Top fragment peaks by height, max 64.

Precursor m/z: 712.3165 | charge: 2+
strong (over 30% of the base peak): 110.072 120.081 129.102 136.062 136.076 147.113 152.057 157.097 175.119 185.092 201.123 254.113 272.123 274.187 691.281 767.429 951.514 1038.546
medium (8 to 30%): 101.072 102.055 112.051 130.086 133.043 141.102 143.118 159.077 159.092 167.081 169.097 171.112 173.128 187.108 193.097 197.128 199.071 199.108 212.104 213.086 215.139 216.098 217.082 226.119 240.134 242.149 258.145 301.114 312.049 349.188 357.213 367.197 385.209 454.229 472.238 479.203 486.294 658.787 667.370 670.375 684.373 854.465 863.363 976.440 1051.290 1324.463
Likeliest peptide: GNEFLTAPN[Deamidated]GSC[Carbamidomethyl]R
Posterior probability: 65%
Other candidates: none of these (prob. 35%)
Neutral mass: 1422.618 Da
Peak annotations:
120.081 → imm. F
175.119 → y1
691.281 → y6
479.203 → y4
102.055 → imm. E
863.363 → y8
301.114 → b3
133.043 → imm. C(cam)
976.440 → y9

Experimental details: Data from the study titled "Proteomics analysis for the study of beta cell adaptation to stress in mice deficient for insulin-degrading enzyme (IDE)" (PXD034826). Sample origin: Mus musculus. The sample: strain: NOD; material: pancreatic islets. Enzyme: trypsin. Data were collected on timsTOF. Processing: isotope clusters collapsed and converted to charge 1; other peaks left as measured.